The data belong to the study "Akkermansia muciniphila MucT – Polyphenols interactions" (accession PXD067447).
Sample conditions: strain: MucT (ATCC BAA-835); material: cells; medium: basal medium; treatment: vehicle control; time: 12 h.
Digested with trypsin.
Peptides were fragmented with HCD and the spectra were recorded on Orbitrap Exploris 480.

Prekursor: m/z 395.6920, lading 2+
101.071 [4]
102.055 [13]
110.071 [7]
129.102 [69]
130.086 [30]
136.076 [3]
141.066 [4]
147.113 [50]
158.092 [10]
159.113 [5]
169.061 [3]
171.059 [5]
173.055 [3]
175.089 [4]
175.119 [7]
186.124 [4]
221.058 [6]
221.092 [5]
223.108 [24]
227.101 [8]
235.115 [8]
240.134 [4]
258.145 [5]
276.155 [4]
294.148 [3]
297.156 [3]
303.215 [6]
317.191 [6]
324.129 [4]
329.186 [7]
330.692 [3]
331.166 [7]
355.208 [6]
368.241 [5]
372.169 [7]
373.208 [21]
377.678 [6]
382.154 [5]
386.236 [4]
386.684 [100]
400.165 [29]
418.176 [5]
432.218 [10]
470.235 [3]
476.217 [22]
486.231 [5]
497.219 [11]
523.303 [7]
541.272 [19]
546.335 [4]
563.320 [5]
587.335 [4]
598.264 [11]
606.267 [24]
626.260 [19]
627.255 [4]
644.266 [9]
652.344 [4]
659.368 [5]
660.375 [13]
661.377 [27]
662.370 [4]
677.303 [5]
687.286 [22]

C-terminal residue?
Lysine, symbol K.

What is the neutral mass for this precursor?
M = (m/z − 1.00728) × 2 = 789.369 Da.

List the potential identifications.
EGKCPEK [0.98]

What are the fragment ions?
y1 at 147.11 | y2 at 276.16 | y3 at 373.21 | y4 at 476.22 | y6++ at 331.17 | b4 at 418.18 | b6 at 644.27 | y1-H2O at 129.10 | y1-NH3 at 130.09 | y2-H2O at 258.15 | y5-NH3++ at 294.15 | b2-H2O at 169.06 | b3-H2O at 297.16 | b4-H2O at 400.17 | b5-H2O at 497.22 | b6-H2O at 626.26 | a1 at 102.06 | parent-H2O++ at 386.68 | internal-GK at 186.12 | internal-PE at 227.10